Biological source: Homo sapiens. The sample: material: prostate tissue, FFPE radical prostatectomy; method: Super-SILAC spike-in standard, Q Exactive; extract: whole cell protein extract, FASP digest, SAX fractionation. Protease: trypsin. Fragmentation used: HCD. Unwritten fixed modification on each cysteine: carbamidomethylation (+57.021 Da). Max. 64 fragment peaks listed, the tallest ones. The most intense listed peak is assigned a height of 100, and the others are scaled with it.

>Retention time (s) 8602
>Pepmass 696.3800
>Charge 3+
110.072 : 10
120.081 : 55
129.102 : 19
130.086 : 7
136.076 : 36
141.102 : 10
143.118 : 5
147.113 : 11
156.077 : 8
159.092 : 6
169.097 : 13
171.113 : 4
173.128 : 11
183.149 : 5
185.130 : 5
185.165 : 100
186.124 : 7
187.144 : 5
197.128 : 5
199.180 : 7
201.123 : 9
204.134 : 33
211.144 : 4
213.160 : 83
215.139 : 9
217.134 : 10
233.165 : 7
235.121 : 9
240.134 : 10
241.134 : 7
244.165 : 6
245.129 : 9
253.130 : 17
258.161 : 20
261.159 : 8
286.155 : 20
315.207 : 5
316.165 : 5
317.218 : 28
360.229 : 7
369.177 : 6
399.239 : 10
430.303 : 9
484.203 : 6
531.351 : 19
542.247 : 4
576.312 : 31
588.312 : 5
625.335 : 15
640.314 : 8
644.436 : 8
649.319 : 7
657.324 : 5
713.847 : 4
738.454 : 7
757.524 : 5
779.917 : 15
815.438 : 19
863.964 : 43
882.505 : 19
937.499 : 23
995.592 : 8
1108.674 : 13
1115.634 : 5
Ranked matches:
  VIFPAAEDKDQDLITIIGK via the M+1 peak (confidence 90%)
Modifications: none
Backbone bonds with an ion: 12 of 18
Protein: Vigilin (HDLBP, Q00341)
Position in protein: 761-779
Taxon: Homo sapiens
Measured neutral mass: 2086.118 Da (M+1 peak)
Peak annotations:
120.081 imm. F
129.102 y1-H2O
130.086 y1-NH3
141.102 internal-PA-CO
143.118 internal-IG-CO
147.113 y1
169.097 internal-PA
171.113 internal-IG
185.165 a2
186.124 y2-H2O
187.144 internal-IT-CO
197.128 internal-IT-H2O
204.134 y2
213.160 b2
215.139 internal-IT
217.134 internal-FP-CO
233.165 internal-IF-CO
240.134 internal-PAA
245.129 internal-FP
261.159 internal-IF
316.165 internal-FPA
317.218 y3
360.229 b3
369.177 internal-PAAE
430.303 y4
484.203 internal-PAAED
531.351 y5
576.312 y16³⁺
625.335 y17³⁺
644.436 y6
757.524 y7
779.917 y14²⁺
815.438 y15²⁺
863.964 y16²⁺
937.499 y17²⁺
1115.634 y10